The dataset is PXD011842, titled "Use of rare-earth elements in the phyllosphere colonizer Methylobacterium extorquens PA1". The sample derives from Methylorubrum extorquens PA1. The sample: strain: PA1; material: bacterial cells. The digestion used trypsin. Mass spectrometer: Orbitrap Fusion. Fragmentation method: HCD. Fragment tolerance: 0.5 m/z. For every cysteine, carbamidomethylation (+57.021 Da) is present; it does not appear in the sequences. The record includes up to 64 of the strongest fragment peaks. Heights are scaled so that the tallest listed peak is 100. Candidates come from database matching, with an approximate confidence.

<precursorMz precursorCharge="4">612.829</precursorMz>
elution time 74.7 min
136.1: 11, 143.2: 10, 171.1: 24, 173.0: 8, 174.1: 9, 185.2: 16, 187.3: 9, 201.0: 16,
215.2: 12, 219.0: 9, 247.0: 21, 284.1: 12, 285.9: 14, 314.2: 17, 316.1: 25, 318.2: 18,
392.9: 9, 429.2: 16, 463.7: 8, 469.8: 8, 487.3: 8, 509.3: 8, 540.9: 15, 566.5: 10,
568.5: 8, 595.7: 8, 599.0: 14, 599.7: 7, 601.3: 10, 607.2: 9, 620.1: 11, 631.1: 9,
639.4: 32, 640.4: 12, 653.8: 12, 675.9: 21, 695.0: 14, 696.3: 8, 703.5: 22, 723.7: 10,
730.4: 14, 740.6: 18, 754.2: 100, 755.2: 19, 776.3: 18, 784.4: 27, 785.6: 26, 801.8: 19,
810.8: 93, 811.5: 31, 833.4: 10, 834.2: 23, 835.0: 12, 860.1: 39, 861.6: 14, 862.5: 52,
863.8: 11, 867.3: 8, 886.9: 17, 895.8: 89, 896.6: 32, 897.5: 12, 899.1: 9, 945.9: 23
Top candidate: MDAELVAVLTQENHLPAEALKR
Match confidence: near certain, 99%
Competing matches: none close
Explained intensity: 41%
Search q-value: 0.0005
Observed mass: 2447.287 Da
Order not shown by the fragments: M1-D2, E4-V6, E12-H14, P16-E18, A19-R22
Assigned peaks: 219.0: a2, 247.0: b2, 318.2: b3, 392.9: y7 2+, 487.3: y4, 540.9: y14 3+, 639.4: y11 2+, 703.5: y12 2+, 730.4: b7, 754.2: y13 2+, 776.3: b14 2+, 784.4: y7, 810.8: y14 2+, 860.1: y15 2+, 895.8: y16 2+